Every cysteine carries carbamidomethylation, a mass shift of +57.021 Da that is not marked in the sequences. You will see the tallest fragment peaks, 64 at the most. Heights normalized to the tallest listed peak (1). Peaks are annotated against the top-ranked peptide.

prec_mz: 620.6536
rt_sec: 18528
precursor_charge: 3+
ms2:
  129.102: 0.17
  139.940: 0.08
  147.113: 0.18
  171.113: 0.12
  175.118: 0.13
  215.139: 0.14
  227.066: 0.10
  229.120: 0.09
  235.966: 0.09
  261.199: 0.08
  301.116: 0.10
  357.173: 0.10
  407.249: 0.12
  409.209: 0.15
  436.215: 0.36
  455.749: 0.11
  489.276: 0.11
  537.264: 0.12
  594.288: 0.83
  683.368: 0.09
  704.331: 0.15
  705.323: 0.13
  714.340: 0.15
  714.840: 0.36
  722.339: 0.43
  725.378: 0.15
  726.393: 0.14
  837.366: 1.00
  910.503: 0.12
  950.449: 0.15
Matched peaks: 175.118 (y1 +R); 436.215 (y4 +SSS); 537.264 (y5 +T); 594.288 (y6 +G); 722.339 (y7 +Q); 837.366 (y8 +D); 950.449 (y9 +I); 683.368 (b7); 910.503 (b10 +VGA); 455.749 (b10^2+); 704.331 (y7-H2O); 705.323 (y7-NH3); 357.173 (internal IDQ)
Call: [Acetyl]-ASSKGPLVGAIDQGTSSSR
ID confidence: fairly confident, 90%
Lower-ranked matches: nothing close
Formula: C76H130N24O30
Calculated monoisotopic mass: 1858.9385 Da
Precursor error: +0.3 ppm
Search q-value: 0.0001
Neutral mass: 1858.939 Da

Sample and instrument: Material from Trichoplax sp. H2 was analysed. Conditions of this sample: material: whole animals. Digestion: trypsin. Spectra were acquired by HCD fragmentation; the instrument was Q Exactive.